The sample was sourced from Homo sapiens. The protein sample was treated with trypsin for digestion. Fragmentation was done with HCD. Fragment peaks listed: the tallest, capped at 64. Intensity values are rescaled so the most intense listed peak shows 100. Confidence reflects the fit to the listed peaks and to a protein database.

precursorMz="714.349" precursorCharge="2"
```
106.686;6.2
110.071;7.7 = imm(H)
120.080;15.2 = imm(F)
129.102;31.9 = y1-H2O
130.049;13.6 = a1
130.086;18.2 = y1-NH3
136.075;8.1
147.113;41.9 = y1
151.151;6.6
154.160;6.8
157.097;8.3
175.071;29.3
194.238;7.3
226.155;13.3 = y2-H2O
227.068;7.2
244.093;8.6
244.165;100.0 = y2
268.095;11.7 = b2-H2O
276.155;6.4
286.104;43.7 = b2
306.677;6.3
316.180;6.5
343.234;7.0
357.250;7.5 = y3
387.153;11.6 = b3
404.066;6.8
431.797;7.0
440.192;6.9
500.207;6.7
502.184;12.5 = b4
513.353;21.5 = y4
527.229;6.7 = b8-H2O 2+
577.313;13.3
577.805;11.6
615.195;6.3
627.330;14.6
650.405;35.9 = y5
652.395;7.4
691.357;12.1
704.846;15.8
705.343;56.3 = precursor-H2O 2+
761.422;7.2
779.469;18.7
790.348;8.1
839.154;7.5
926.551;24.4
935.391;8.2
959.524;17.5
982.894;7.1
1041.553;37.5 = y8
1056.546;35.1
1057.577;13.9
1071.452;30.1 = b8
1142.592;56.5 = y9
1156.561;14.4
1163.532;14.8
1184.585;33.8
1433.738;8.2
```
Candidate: [Acetyl]-DQTDFEHRIPK (prob. 0.99)
Bonds covered: 8 of 10; Protein match: ATP-dependent 6-phosphofructokinase, muscle type (PFKM, P08237); Position in protein: 728-738; Protein's organism: Homo sapiens; Observed mass: 1426.683 Da